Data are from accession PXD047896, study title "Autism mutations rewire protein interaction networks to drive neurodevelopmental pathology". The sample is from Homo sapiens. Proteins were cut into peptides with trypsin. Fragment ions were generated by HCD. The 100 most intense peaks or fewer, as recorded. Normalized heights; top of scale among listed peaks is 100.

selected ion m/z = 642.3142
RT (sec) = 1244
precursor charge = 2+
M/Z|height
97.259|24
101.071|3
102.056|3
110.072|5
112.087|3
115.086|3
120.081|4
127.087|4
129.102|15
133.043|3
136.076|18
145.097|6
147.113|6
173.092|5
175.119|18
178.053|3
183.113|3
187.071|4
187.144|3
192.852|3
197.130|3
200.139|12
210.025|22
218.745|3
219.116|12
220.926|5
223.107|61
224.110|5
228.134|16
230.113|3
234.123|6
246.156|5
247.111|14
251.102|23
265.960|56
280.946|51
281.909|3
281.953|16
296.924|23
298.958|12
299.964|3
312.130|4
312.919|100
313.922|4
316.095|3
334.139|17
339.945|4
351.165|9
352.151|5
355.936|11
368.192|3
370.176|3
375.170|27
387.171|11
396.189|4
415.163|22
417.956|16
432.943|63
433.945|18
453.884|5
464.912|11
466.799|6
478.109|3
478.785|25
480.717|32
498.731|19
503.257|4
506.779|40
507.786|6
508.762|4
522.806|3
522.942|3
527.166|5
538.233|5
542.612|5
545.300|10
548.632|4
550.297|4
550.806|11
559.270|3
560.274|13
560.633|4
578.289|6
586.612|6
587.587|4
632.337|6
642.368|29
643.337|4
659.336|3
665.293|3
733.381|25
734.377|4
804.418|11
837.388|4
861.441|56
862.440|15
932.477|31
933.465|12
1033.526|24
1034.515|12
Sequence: SYTAGATSLQER
Confidence in the match: firm, 99%
PTMs: none | Elemental formula: C53H86N16O21 | Matched intensity: 26% | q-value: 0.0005 | Observed mass: 1282.614 Da
Assigned peaks: [(175.119, "y1"), (545.300, "y4"), (632.337, "y5"), (733.381, "y6"), (804.418, "y7"), (861.441, "y8"), (932.477, "y9"), (1033.526, "y10"), (251.102, "b2"), (352.151, "b3"), (334.139, "b3-H2O"), (223.107, "a2"), (230.113, "internal-TAG"), (101.071, "imm Q"), (102.056, "imm E"), (112.087, "imm R-NH3"), (136.076, "imm Y"), (224.110, "a2 13C"), (862.440, "y8 13C")]